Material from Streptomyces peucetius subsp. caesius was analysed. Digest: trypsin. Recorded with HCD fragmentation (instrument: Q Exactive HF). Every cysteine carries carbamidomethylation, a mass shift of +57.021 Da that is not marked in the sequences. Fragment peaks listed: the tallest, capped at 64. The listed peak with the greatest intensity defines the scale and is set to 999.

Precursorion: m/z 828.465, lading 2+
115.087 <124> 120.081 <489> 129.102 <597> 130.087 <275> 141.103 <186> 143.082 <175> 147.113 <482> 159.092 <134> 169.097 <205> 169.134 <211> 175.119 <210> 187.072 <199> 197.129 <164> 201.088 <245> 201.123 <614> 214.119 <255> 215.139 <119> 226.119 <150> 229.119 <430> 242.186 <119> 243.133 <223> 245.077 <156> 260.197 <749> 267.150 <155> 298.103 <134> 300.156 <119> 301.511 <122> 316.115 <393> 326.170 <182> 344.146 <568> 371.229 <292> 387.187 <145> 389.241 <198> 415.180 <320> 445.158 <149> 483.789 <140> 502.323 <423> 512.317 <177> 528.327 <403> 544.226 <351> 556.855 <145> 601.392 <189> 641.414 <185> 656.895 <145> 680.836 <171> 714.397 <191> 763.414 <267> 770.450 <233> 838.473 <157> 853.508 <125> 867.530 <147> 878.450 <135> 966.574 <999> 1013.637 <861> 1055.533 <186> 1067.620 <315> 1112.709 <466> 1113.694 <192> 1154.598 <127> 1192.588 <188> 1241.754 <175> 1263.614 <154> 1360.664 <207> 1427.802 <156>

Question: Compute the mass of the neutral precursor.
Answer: With 1.00728 as the proton mass, (m/z − 1.00728) × 2 = 1654.915 Da.

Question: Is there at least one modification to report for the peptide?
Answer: The answer is no.

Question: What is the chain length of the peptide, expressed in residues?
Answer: Length: 15 residues.

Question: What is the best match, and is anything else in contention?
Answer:
1) VEDAEVGKNLVLELK	confident, 99%

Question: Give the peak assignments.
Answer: y1-18 at 129.102, y1-17 at 130.087, y1 at 147.113, internal DA at 187.072, internal AE at 201.088, a2 at 201.123, internal LE-28 at 215.139, b2 at 229.119, y2-18 at 242.186, internal LE at 243.133, internal ED at 245.077, y2 at 260.197, internal EDA-18 at 298.103, internal AEV at 300.156, internal EDA at 316.115, b3 at 344.146, y3-18 at 371.229, a4 at 387.187, y3 at 389.241, b4 at 415.180, internal EDAE at 445.158, y4 at 502.323, b5 at 544.226, y10(2+) at 556.855, y5 at 601.392, y12(2+) at 656.895, y9 at 1013.637, b10 at 1055.533, y10 at 1112.709, b11 at 1154.598, y11 at 1241.754, y13 at 1427.802

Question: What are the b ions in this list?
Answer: b2, b3, b4, b5, b10 and b11.

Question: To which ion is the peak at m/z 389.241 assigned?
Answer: Peak at m/z 389.241, assigned y3: the last 3 residues (ELK), charge 1+.

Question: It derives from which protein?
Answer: Small ribosomal subunit protein uS8 (rpsH, A0ABY6IA48), residues 51 to 65.